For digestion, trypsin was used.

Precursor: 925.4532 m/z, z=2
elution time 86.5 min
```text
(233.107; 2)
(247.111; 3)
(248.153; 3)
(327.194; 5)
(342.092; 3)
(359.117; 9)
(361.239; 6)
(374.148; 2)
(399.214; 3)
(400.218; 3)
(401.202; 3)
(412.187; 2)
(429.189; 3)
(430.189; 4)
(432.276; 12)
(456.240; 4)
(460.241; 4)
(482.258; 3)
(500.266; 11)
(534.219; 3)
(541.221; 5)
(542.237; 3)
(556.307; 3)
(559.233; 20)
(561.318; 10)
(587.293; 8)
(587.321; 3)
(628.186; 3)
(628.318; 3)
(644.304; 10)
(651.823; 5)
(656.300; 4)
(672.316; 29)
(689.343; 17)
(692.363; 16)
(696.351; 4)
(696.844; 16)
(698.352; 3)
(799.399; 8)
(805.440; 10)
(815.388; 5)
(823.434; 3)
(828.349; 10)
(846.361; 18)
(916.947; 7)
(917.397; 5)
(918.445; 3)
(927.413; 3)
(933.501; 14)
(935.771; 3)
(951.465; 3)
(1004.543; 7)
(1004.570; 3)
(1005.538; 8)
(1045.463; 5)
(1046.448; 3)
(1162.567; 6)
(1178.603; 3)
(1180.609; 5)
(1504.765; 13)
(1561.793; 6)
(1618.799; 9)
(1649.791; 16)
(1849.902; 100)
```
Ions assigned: no assignments
Rank 1: not identified
Measured neutral mass: 1848.892 Da